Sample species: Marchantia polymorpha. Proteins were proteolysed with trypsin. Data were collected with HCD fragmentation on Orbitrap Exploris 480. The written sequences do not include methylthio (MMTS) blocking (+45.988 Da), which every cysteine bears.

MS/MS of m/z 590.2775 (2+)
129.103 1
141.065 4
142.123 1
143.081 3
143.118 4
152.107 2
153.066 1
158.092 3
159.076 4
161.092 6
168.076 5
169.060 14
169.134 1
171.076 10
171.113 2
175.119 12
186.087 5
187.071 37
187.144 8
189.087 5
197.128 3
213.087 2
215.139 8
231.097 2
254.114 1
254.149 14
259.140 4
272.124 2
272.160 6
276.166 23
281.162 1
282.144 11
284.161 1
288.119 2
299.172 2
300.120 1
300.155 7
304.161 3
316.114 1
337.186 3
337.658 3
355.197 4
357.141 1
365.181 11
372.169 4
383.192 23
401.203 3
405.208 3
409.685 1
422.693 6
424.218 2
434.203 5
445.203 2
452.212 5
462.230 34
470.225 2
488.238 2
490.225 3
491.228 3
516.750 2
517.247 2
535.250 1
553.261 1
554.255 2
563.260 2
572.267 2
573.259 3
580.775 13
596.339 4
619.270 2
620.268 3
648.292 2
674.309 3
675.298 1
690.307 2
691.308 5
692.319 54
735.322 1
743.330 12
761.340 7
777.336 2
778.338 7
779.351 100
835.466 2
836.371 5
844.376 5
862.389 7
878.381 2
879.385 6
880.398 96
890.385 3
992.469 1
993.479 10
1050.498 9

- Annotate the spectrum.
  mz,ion
175.119,y1+ +R
276.166,y2+ +T
405.208,y3+ +E
462.230,y4+ +G
692.319,y6+ +TE
779.351,y7+ +S
880.398,y8+ +T
993.479,y9+ +L
1050.498,y10+ +G
187.071,b2+ +EG
300.155,b3+ +L
401.203,b4+ +T
488.238,b5+ +S
158.092,y1-NH3+
259.140,y2-NH3+
445.203,y4-NH3+
573.259,y5-H2O+
674.309,y6-H2O+
675.298,y6-NH3+
337.658,y6-H2O++
761.340,y7-H2O+
862.389,y8-H2O+
516.750,y10-H2O++
517.247,y10-NH3++
169.060,b2-H2O+
282.144,b3-H2O+
383.192,b4-H2O+
470.225,b5-H2O+
159.076,a2+
272.160,a3+
143.118,int. GL-CO
161.092,int. TS-CO
171.076,int. TS-H2O
171.113,int. GL
187.144,int. LT-CO
189.087,int. TS
197.128,int. LT-H2O
213.087,int. TE-H2O
215.139,int. LT
231.097,int. TE
288.119,int. TEG
316.114,int. EGE

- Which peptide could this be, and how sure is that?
  EGLTSTEGETR (almost certain, 99%)

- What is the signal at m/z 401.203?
  m/z 401.203 is b4+: the first 4 residues (EGLT), charge 1+.

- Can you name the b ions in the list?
  b2, b3, b4 and b5.

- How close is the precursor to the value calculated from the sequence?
  m/z (calc) = 590.2780; error = -0.9 ppm.

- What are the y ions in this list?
  y1, y2, y3, y4, y6, y7, y8, y9 and y10.